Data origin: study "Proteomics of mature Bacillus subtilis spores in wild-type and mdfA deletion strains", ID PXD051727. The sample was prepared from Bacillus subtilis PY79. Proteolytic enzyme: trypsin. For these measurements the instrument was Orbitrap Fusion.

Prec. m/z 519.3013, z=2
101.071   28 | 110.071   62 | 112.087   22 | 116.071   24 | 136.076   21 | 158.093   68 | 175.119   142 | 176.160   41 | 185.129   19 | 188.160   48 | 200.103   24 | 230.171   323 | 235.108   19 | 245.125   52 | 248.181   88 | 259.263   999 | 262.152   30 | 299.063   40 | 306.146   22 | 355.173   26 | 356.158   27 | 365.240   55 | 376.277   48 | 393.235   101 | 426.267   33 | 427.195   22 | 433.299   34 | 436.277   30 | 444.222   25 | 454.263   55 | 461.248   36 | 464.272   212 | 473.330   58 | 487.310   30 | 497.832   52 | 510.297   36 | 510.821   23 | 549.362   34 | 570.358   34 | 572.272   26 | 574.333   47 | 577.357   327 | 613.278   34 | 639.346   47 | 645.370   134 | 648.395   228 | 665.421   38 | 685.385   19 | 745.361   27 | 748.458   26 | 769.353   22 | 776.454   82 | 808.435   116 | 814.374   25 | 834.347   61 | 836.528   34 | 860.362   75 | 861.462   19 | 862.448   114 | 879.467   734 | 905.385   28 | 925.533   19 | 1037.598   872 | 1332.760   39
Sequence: [TMT6plex]-YALAQSR
Probability: 99%
PTMs: a TMT 6/10/11-plex tag on the N-terminus; Elemental formula: C43[13C]4H77N12[15N]O13; Monoisotopic mass: 1036.5868 Da; Share of listed intensity explained: 47%; Backbone bonds with an ion: 6 of 6; Taxon: Bacillus subtilis; Precursor neutral mass: 1036.588 Da; Residues the ladder does not order: none
Peak identities: 101.071 is imm Q; 112.087 is imm R-NH3; 136.076 is imm Y; 158.093 is y1-NH3; 175.119 is y1; 230.171 is intact tag; 245.125 is y2-NH3; 262.152 is y2; 365.240 is a1; 393.235 is b1; 436.277 is a2; 444.222 is y4-NH3; 461.248 is y4; 464.272 is b2; 510.297 is parent-H2O^2; 549.362 is a3; 574.333 is y5; 577.357 is b3; 645.370 is y6; 648.395 is b4; 748.458 is a5; 776.454 is b5; 1037.598 is parent